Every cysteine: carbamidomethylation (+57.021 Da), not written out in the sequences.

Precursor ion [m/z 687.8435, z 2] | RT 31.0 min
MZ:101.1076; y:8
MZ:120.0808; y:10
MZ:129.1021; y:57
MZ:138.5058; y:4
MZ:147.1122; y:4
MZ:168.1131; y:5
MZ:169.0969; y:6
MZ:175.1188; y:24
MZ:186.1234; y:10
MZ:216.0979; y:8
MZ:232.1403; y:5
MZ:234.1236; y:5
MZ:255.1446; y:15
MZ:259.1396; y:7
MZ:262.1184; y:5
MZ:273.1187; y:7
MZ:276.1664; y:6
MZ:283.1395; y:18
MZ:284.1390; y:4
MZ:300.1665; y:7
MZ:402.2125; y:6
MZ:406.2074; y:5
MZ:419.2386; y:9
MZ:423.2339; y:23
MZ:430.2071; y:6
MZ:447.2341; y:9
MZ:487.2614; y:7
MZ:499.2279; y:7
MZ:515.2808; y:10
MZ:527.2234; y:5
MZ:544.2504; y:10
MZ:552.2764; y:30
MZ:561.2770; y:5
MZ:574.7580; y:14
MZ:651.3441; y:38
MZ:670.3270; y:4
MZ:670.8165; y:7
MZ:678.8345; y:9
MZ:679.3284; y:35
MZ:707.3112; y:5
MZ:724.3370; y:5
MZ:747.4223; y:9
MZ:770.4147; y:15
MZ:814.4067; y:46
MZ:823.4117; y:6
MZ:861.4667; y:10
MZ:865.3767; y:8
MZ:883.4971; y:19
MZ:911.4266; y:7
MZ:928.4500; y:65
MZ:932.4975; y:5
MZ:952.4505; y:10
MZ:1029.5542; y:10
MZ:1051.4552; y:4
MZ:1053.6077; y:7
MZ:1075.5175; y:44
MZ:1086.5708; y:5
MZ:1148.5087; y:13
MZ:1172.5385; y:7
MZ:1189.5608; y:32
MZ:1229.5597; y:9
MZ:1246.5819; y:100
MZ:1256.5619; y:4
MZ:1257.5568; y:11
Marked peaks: 175.12 [y1], 276.17 [y2], 423.23 [y3], 552.28 [y4], 651.34 [y5], 814.41 [y6], 928.45 [y7], 1075.52 [y8], 1189.56 [y9], 1246.58 [y10], 186.12 [b2], 300.17 [b3], 447.23 [b4], 561.28 [b5], 724.34 [b6], 823.41 [b7], 952.45 [b8], 259.14 [y2-NH3], 406.21 [y3-NH3], 911.43 [y7-NH3], 1172.54 [y9-NH3], 1229.56 [y10-NH3], 168.11 [b2-H2O], 169.10 [b2-NH3], 283.14 [b3-NH3], 430.21 [b4-NH3], 544.25 [b5-NH3], 707.31 [b6-NH3], 101.11 [a1], 419.24 [a4], 678.83 [precursor-H2O++], 679.33 [precursor-NH3++], 234.12 [int NF-CO], 262.12 [int NF], 120.08 [imm(F)]
Best match: KGNFNYVEFTR
Match confidence: 99%
PTMs: none | Elemental formula: C63H91N17O18 | Error: -0.3 ppm | Intensity explained: 69% | Bond coverage: 10 of 10 | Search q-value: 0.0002 | Taxon: Homo sapiens | Neutral mass: 1373.672 Da | Residues the ladder does not order: none

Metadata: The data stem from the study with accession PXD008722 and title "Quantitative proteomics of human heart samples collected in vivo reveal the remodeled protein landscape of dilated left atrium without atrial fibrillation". The analysed material came from Homo sapiens. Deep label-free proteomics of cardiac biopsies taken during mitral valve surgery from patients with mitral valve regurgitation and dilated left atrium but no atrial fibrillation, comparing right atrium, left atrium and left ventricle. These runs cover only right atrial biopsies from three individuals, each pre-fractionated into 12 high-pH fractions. Experimental condition: material: right atrium biopsy; clinical group: mitral valve regurgitation; fraction: 8. The protein sample was treated with trypsin for digestion. Spectra were recorded on Q Exactive using HCD fragmentation.